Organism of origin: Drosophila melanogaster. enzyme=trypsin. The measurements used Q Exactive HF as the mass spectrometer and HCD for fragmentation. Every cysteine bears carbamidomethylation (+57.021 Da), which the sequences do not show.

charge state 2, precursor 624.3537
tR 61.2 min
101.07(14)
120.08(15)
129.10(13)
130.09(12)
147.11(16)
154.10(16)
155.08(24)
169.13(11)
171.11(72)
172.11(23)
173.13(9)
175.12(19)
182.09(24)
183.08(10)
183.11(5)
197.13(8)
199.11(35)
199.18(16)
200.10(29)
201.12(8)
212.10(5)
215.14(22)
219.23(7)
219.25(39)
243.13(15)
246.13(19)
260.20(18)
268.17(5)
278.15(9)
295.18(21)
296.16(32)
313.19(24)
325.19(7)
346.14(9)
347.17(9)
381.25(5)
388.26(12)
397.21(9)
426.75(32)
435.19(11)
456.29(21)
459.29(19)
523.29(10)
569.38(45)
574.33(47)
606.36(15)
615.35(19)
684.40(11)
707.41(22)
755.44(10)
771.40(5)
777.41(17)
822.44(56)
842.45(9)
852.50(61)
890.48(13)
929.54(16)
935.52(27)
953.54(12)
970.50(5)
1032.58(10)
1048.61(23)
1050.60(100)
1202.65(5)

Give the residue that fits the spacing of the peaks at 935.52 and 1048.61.
Between the peaks lies a gap of 113.09, matching leucine or isoleucine (L/I), for which the residue mass is 113.08.

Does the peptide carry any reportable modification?
No reportable modification.

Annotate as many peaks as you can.
y1 +K at 147.11 | y2 +L at 260.20 | y3 +Q at 388.26 | y4 +A at 459.29 | y5 +F at 606.36 | y6 +T at 707.41 | y7 +D at 822.44 | y8 +I at 935.52 | y9 +L at 1048.61 | b2 +QA at 200.10 | b3 +L at 313.19 | y1-18 at 129.10 | y1-17 at 130.09 | b2-18 at 182.09 | b2-17 at 183.08 | b3-18 at 295.18 | b3-17 at 296.16 | b5-18 at 523.29 | b7-18 at 771.40 | b8-18 at 842.45 | b9-18 at 970.50 | a1 at 101.07 | a2 at 172.11 | precursor-18(2+) at 615.35 | int FAQ at 347.17 | int DTFA at 435.19 | immonium F at 120.08

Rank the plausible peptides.
QALIDTFAQLK
Probability: 0.99
Lower-ranked matches: none in contention

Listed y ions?
y1, y2, y3, y4, y5, y6, y7, y8 and y9.

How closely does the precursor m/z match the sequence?
Error +0.6 ppm vs. calculated m/z 624.3533.

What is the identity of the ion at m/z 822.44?
The annotation at m/z 822.44 is y7, which stands for the last 7 residues (DTFAQLK), charge 1+.